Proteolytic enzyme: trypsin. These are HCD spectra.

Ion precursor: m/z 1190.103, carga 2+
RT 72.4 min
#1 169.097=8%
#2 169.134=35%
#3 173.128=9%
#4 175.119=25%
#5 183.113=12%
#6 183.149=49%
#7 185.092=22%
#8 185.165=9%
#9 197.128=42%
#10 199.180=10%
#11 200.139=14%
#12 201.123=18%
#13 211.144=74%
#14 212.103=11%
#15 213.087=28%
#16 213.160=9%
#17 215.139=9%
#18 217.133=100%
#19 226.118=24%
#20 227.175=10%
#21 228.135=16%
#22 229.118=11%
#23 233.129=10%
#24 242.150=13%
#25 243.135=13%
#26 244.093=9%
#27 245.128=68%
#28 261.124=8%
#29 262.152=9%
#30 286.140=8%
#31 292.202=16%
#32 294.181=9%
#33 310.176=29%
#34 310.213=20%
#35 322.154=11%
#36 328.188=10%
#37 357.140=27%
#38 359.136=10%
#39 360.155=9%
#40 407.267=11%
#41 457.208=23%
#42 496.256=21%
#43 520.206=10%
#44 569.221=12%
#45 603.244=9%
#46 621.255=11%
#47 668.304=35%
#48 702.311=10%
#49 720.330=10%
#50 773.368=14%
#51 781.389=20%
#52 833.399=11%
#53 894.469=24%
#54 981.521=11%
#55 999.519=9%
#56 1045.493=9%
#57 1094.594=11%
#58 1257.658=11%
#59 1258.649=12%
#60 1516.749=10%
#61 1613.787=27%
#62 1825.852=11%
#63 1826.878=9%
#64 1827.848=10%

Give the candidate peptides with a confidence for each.
IPVPFPDPSGDYTVLIGDWYK, 0.99

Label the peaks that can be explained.
mz,ion
310.176,y2
496.256,y3
668.304,y5
781.389,y6
894.469,y7
1094.594,y9
1257.658,y10
1516.749,y13
1613.787,y14
1825.852,y16
211.144,b2
310.213,b3
407.267,b4
292.202,b3-H2O
183.149,a2
286.140,internal IGD
294.181,internal PVP
357.140,internal DPSG
359.136,internal GDW
360.155,internal FPD
457.208,internal PFPD
520.206,internal PSGDY
569.221,internal PDPSGD
621.255,internal PSGDYT